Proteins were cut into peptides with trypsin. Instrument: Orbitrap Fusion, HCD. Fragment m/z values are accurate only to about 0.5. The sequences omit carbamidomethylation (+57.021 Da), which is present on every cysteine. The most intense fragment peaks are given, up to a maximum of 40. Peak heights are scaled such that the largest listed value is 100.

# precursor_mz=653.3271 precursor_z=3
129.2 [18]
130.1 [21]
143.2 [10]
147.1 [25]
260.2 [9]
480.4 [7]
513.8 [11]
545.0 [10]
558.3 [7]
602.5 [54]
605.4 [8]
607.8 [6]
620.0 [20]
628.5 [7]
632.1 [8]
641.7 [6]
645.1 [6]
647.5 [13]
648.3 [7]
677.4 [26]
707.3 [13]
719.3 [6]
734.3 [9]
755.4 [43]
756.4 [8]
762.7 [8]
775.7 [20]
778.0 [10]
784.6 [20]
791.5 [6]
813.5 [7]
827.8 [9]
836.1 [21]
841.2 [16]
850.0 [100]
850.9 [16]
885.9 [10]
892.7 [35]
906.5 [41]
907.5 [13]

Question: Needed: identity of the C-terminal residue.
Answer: Lysine, K.

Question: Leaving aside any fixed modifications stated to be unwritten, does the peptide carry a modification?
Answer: No, none.

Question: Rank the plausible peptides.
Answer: {"GLDTPRDDRPDDLTMIK": "confident"}

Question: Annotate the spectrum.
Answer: 147.1 = y1+ | 260.2 = y2+ | 605.4 = y5+ | 545.0 = y9++ | 602.5 = y10++ | 755.4 = b7+ | 513.8 = b9++ | 620.0 = b11++ | 677.4 = b12++ | 734.3 = b13++ | 784.6 = b14++ | 850.0 = b15++ | 906.5 = b16++ | 129.2 = y1-H2O+ | 130.1 = y1-NH3+ | 841.2 = b15-H2O++ | 143.2 = a2+ | 647.5 = p-H2O+++ | 756.4 = b7+ isotope

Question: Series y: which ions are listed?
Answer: y1, y2, y5, y9 and y10.

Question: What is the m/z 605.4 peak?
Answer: That peak, m/z 605.4, is y5+: the last 5 residues (LTMIK), charge 1+.

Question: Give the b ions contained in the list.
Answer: b7, b9, b11, b12, b13, b14, b15 and b16.

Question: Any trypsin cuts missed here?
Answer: Yes: after R6 (1 in all).